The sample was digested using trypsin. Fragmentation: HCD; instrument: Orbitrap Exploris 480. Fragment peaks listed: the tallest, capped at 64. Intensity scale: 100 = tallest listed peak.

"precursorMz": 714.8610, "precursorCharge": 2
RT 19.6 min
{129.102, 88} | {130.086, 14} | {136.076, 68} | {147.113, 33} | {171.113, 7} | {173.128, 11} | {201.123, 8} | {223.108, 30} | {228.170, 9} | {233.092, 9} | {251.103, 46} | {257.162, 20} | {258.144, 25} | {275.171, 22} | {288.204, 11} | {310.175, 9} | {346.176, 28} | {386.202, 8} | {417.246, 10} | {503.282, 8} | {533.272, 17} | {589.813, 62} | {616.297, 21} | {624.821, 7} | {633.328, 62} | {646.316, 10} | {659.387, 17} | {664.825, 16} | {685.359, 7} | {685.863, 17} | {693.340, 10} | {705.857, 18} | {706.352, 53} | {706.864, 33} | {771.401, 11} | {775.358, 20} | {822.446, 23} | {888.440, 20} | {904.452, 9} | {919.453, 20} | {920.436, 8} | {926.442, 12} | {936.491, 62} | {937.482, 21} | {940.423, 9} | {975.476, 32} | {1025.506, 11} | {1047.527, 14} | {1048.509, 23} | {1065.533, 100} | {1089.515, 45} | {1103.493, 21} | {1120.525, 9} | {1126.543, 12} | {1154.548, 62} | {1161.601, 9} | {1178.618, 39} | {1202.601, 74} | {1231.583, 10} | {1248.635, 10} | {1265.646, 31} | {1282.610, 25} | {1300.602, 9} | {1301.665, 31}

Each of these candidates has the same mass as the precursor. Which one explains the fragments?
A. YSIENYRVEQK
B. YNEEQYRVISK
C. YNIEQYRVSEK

Answer: A
b and y ions matched to peaks: 17 for A, 4 for B and 4 for C.

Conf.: 99%
Assignments:
y1+: 147.113
y2+: 275.171
y4+: 503.282
y5+: 659.387
y6+: 822.446
y7+: 936.491
y8+: 1065.533
y8++: 533.272
y9+: 1178.618
y9++: 589.813
y10+: 1265.646
y10++: 633.328
b2+: 251.103
b7+: 926.442
b8+: 1025.506
b9+: 1154.548
b10+: 1282.610
y1-H2O+: 129.102
y1-NH3+: 130.086
y2-H2O+: 257.162
y2-NH3+: 258.144
y3-H2O+: 386.202
y8-H2O+: 1047.527
y8-NH3+: 1048.509
y9-NH3+: 1161.601
y10-NH3++: 624.821
b2-H2O+: 233.092
b3-H2O+: 346.176
a2+: 223.108
precursor-H2O++: 705.857
precursor-NH3++: 706.352
internal-SI-CO: 173.128
internal-SI: 201.123
immonium Y: 136.076